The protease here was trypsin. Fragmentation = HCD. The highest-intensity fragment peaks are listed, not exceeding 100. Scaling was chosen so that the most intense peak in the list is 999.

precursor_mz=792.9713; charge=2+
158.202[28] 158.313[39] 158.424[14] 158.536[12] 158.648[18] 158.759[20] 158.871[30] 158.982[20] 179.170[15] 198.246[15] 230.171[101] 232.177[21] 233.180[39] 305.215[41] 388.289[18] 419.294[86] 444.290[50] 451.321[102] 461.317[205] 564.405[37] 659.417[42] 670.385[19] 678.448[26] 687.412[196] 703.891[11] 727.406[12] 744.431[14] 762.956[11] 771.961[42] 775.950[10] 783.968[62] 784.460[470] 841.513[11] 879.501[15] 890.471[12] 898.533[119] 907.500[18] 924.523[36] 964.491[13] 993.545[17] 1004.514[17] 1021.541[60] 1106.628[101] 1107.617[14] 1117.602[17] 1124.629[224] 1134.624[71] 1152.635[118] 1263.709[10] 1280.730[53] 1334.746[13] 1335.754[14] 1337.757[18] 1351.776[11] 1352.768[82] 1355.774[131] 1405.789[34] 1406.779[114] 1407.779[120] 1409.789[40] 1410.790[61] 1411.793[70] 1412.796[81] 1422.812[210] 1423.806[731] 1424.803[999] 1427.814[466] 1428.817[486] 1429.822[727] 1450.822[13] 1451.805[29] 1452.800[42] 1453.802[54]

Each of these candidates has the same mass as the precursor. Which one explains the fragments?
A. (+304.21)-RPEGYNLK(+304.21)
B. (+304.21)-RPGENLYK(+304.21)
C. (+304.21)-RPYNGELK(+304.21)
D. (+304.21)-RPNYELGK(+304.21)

Choose A, (+304.21)-RPEGYNLK(+304.21). The matched b and y ions number 12 for A, 6 for B, 6 for C and 4 for D.

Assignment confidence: 0.99
Peak identities: precursor-NH3++ 784.460, y7 1124.629, b1 461.317, b3 687.412, y5 898.533, y1 451.321, y7-H2O 1106.628, b7 1134.624, precursor-H2O++ 783.968, b6 1021.541, a3 659.417, intact tag 305.215, y2 564.405, y3 678.448, b3-NH3 670.385, b5 907.500, b7-NH3 1117.602, b6-NH3 1004.514, a6 993.545, a5 879.501, b4 744.431, b5-NH3 890.471, b4-NH3 727.406, y4 841.513